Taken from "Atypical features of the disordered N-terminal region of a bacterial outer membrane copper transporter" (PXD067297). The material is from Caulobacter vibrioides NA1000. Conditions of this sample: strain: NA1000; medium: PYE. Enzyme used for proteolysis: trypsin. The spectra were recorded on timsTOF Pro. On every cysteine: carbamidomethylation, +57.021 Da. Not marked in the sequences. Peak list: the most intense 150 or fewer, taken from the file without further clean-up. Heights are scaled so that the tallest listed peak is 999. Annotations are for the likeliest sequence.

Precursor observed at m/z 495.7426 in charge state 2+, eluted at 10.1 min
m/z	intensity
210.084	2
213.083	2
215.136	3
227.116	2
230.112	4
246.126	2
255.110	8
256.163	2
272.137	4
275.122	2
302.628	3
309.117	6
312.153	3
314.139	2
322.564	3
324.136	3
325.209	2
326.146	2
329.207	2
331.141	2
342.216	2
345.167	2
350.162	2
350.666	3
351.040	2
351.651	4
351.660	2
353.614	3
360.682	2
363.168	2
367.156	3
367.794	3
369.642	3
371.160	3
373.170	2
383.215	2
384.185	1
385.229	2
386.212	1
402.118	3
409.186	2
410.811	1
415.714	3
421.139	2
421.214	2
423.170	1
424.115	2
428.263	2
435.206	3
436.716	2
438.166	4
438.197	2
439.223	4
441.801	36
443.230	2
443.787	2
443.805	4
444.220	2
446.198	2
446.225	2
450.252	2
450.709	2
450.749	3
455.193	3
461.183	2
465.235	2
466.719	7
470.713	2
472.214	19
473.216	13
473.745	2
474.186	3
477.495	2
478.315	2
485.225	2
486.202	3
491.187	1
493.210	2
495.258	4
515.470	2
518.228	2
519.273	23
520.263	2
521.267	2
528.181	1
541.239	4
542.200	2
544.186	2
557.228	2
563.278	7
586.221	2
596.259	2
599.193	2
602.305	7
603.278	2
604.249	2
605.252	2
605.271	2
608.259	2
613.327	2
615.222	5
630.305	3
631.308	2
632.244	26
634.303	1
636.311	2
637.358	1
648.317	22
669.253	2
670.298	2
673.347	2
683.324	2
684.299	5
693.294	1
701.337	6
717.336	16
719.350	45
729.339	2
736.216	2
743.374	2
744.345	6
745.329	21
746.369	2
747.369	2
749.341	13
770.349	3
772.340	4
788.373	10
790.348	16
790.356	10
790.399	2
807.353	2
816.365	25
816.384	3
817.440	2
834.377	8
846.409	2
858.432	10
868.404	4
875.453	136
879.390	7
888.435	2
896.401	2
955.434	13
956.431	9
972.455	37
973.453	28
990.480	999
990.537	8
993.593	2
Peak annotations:
  255.110 b2-NH3
  272.137 b2
  326.146 b3-NH3
  342.216 y3-NH3
  351.660 y6-NH3++
  373.170 b6++
  444.220 a4
  455.193 b4-NH3
  472.214 b4
  473.216 b4 13C
  519.273 y4
  604.249 a5
  605.252 a5 13C
  615.222 b5-NH3
  630.305 y5-H2O
  631.308 y5-H2O 13C
  632.244 b5
  648.317 y5
  701.337 y6-H2O
  717.336 a6
  719.350 y6
  745.329 b6
  788.373 a7
  816.365 b7
  858.432 y7-NH3
  875.453 y7
  990.480 parent
Best match: DRAECIAR, 99%
Formula: C38H67N15O14S
Calculated mass: 989.4713 Da
Precursor mass error: -0.6 ppm
Bonds covered: 7 of 7
Protein: Biotin carboxylase (CCNA_01961, A0A0H3CAS3)
Protein's organism: Caulobacter vibrioides
Measured neutral mass: 989.471 Da